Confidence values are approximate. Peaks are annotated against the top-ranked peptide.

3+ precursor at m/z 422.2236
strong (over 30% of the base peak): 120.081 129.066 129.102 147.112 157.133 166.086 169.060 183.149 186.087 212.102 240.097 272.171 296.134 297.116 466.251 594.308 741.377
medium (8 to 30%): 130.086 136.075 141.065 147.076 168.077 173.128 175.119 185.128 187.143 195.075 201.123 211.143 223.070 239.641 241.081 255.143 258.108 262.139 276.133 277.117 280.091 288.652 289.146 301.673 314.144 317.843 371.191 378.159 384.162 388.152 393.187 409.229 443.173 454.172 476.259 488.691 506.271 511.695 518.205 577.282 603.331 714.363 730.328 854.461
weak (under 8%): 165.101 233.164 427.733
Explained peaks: 175.119 y1 +R, 272.171 y2 +P, 409.229 y3 +H, 466.251 y4 +G, 594.308 y5 +Q, 741.377 y6 +F, 371.191 y6^2+, 854.461 y7 +L, 427.733 y7^2+, 476.259 y8^2+ +P, 317.843 y8^3+, 186.087 b2 +QG, 314.144 b3 +Q, 255.143 y2-NH3, 577.282 y5-NH3, 289.146 y5-NH3^2+, 168.077 b2-H2O, 169.060 b2-NH3, 296.134 b3-H2O, 297.116 b3-NH3, 393.187 b4-H2O, 506.271 b5-H2O, 183.149 internal PL-CO, 211.143 internal PL, 276.133 internal FQ, 120.081 imm(F)
Hits:
1. QGQPLFQGHPR	0.99
Modifications: none
Molecular formula: C56H85N19O15
Calculated mass: 1263.6473 Da
Error: +1.4 ppm
Backbone bonds with an ion: 9 of 10
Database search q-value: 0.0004
Taxon: Mus musculus

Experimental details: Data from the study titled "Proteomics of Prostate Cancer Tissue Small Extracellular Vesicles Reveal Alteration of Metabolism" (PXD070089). Biological source: Mus musculus. sEVs isolated by ultracentrifugation with an iodixanol cushion; urea lysis, reduction and alkylation, acetone precipitation, trypsin digestion, C18 desalting; label-free LC-MS/MS on a Q Exactive HF. Sample details: material: prostate tissue small extracellular vesicles; extract: ultracentrifugation with iodixanol density cushion. The digestion used trypsin. Fragment spectra were generated by HCD and measured on Q Exactive HF.